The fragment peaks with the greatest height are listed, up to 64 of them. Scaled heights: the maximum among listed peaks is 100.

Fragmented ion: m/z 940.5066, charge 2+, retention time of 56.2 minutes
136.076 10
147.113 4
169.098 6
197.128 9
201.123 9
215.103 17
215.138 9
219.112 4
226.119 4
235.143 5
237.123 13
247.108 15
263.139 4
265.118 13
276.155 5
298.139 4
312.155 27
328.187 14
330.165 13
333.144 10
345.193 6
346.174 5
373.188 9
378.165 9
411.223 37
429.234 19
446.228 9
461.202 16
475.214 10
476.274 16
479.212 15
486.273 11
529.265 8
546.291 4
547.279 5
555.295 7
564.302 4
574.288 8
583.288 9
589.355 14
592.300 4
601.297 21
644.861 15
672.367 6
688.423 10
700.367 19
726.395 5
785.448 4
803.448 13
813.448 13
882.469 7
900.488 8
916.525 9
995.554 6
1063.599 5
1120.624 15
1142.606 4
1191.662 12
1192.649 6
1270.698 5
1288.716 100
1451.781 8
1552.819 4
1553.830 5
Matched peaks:
1288.716: y12
411.223: b4-H2O
312.155: internal-DIT-H2O
601.297: internal-PAGFID
429.234: b4
215.103: b2
476.274: y4
1120.624: y10
644.861: y12^2+
247.108: internal-TY-H2O
589.355: y5
328.187: b3
803.448: y7
265.118: internal-TY
237.123: internal-TY-CO
330.165: internal-DIT
1191.662: y11
486.273: internal-PAGFI
688.423: y6
136.076: imm. Y
215.138: internal-IT
201.123: internal-IS
373.188: internal-PAGF
197.128: internal-IT-H2O
574.288: b5-H2O
1451.781: y13
169.098: internal-PA
276.155: y2
1063.599: y9
1553.830: y14 M+1
726.395: y13^2+
1270.698: y12-H2O
564.302: a5
1552.819: y14
592.300: b5
147.113: y1
226.119: internal-PAG
Interpretation: VDITYPAGFIDVISIEK (0.99)
Modified residues: none; Calculated monoisotopic mass: 1878.9979 Da; Error: +0.4 ppm; Matched intensity: 71%; Precursor neutral mass: 1878.999 Da; Order taken from the database: V1-D2, F9-I10, S14-I15

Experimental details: Experimental condition: run type: standard. The technique used to fragment the peptides was HCD. These are synthetic peptides, not a digest.